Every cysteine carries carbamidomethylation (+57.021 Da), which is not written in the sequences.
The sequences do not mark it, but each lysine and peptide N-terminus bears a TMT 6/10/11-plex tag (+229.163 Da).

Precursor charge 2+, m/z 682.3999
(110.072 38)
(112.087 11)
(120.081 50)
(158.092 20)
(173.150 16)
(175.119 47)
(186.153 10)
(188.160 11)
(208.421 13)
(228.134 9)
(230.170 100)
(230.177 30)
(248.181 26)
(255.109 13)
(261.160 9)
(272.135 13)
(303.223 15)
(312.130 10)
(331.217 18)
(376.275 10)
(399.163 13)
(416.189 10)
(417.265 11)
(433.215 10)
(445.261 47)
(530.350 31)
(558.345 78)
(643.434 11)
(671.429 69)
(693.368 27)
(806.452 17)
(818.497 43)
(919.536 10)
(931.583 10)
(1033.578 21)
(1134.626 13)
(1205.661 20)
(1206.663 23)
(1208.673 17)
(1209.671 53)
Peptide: TNLIFLSGNR - 0.99
Modified residues: only the fixed ones
Elemental formula: C58[13C]4H103N16[15N]O17
Calculated mass: 1362.7822 Da
Error: +2.2 ppm
Share of listed intensity explained: 69%
Bonds covered: 7 of 9
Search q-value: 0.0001
Organism: Homo sapiens
Stretches of unproven order: S7-N9
What each peak is:
mz,ion
112.087,R-17 immonium
120.081,F immonium
158.092,y(1)-17
175.119,y(1)
228.134,int. NL
230.170,whole tag
261.160,int. IF
272.135,y(2)-17
303.223,a(1)
331.217,b(1)
416.189,y(4)-17
417.265,a(2)
433.215,y(4)
445.261,b(2)
530.350,a(3)
558.345,b(3)
643.434,a(4)
671.429,b(4)
693.368,y(6)
806.452,y(7)
818.497,b(5)
919.536,y(8)
931.583,b(6)
1033.578,y(9)

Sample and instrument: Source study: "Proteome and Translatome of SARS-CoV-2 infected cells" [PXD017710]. The material is from Homo sapiens. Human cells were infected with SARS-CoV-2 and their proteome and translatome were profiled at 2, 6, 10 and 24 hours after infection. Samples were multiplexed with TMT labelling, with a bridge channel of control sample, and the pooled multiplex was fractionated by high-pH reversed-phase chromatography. Sample details: run type: fraction series; material: cells; fraction: 8. The protease here was trypsin. Peptides were fragmented with HCD and the spectra were recorded on Q Exactive HF.